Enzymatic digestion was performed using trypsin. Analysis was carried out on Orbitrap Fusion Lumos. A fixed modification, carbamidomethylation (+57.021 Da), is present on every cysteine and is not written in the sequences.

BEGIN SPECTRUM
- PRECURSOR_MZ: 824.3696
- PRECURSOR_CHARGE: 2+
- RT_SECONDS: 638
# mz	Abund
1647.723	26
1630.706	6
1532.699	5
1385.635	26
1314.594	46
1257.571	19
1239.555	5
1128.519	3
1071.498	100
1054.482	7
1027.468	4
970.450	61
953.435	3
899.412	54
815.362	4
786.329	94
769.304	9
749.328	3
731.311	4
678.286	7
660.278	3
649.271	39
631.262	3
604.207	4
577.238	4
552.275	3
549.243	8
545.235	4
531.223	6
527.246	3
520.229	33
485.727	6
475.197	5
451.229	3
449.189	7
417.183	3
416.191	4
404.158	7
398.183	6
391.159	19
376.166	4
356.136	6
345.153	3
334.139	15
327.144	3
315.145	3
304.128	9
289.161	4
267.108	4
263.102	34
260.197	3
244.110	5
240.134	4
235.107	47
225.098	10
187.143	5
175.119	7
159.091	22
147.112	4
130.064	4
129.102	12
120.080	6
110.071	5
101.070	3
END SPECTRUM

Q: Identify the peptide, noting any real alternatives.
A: DFAGWTALHEACNR
Posterior probability: 99%

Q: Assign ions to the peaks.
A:
mz,ion
110.071,H immonium
120.080,F immonium
159.091,W immonium
175.119,y1
235.107,a2
263.102,b2
267.108,HE internal
289.161,y2
315.145,AGW internal
327.144,GWT-H2O internal
334.139,b3
345.153,GWT internal
391.159,b4
416.191,AGWT internal
449.189,y3
451.229,ALHE internal
485.727,y8++
520.229,y4
527.246,y9-H2O++
549.243,a5
577.238,b5
631.262,y5-H2O
649.271,y5
660.278,b6-H2O
678.286,b6
731.311,b7-H2O
749.328,b7
769.304,y6-NH3
786.329,y6
815.362,prec-H2O++
899.412,y7
970.450,y8
1071.498,y9
1239.555,y10-H2O
1257.571,y10
1314.594,y11
1385.635,y12
1532.699,y13
1647.723,prec

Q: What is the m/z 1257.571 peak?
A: At m/z 1257.571 the ion is y10, which denotes the last 10 residues (WTALHEACNR), charge 1+.

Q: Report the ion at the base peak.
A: m/z 1071.498 is labelled y9, which refers to the last 9 residues (TALHEACNR), charge 1+.